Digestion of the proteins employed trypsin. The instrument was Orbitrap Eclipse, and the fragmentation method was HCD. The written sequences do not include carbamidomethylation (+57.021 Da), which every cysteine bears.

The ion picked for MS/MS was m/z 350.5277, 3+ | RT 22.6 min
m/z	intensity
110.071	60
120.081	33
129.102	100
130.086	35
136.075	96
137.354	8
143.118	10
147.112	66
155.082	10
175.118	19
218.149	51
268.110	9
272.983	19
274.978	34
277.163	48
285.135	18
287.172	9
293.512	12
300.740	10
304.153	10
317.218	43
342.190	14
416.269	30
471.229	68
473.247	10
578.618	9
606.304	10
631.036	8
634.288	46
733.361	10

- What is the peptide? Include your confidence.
  NRAEYVVAK
P(correct): 0.99

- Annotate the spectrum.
  129.102: y1-H2O, 136.075: imm Y, 471.229: b4, 147.112: y1, 218.149: y2, 634.288: b5, 317.218: y3, 130.086: y1-NH3, 342.190: b3, 733.361: b6

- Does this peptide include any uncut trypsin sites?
  1: after R2.

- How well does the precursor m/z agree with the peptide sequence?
  -5.0 ppm, based on a calculated m/z of 350.5295.

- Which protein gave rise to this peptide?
  NADH dehydrogenase [ubiquinone] iron-sulfur protein 7, mitochondrial (H671_5g15035, A0A061HYL6), residues 146 to 154 (shared; other genes: 2).

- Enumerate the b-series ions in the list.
  b3, b4, b5 and b6.